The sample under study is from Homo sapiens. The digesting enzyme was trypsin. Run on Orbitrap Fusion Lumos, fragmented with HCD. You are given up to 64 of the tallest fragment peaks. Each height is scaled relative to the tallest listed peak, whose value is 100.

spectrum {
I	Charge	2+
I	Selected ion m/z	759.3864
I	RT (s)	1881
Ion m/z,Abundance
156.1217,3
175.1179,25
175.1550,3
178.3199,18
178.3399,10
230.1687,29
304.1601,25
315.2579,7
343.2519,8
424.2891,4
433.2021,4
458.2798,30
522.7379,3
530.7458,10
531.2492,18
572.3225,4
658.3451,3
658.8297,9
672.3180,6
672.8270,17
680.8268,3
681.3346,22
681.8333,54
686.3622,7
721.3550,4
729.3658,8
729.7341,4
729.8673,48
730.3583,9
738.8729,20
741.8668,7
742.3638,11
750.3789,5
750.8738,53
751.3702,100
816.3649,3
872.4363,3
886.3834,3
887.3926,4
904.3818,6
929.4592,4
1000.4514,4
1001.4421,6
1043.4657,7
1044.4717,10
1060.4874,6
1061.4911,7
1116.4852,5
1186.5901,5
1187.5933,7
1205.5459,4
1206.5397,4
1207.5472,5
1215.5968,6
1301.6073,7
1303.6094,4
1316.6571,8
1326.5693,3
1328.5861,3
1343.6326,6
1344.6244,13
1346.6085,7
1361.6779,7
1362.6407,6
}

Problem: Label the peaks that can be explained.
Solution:
175.1179  y1+ +R
304.1601  y2+ +E
433.2021  y3+ +E
1060.4874  y8+
530.7458  y8++
343.2519  b1+ +[TMT6plex]-L
458.2798  b2+ +D
572.3225  b3+ +N
686.3622  b4+ +N
872.4363  b5+ +W
929.4592  b6+ +G
1343.6326  b9+ +REE
672.3180  b9++
1043.4657  y8-NH3+
315.2579  a1+
750.3789  prec-H2O++
750.8738  prec-NH3++
230.1687  intact tag
1061.4911  y8+ M+1

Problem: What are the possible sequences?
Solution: [TMT6plex]-LDNNWGREER [confident, 99%]

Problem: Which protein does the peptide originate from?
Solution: Galectin-3 (LGALS3, P17931), residues 177 to 186.

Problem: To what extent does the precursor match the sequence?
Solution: Calc. m/z 759.3865, error -0.2 ppm.